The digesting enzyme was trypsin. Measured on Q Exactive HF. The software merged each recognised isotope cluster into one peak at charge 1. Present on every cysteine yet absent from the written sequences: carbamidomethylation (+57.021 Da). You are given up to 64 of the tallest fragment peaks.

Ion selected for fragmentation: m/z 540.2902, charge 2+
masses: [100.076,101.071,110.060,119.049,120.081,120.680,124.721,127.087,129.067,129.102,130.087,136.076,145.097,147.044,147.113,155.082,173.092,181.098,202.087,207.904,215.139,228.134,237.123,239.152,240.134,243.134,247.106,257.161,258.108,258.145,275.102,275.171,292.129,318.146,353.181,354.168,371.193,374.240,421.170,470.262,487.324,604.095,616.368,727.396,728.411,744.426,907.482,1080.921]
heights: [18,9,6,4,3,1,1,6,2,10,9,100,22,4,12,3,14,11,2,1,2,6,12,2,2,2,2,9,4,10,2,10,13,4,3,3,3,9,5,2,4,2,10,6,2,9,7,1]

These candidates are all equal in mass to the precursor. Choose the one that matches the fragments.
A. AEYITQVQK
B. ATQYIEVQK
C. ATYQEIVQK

Candidate C: ATYQEIVQK.

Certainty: 99%
Annotated peaks:
m/z 101.071: imm. Q
m/z 129.102: y1-H2O
m/z 130.087: y1-NH3
m/z 136.076: imm. Y
m/z 145.097: a2
m/z 147.113: y1
m/z 155.082: b2-H2O
m/z 173.092: b2
m/z 215.139: internal EI-CO
m/z 228.134: internal VQ
m/z 243.134: internal EI
m/z 257.161: y2-H2O
m/z 258.108: internal QE
m/z 258.145: y2-NH3
m/z 275.171: y2
m/z 292.129: internal YQ
m/z 318.146: b3-H2O
m/z 353.181: internal QEI-H2O
m/z 371.193: internal QEI
m/z 374.240: y3
m/z 421.170: internal YQE
m/z 470.262: internal QEIV
m/z 487.324: y4
m/z 616.368: y5
m/z 727.396: y6-NH3
m/z 744.426: y6
m/z 907.482: y7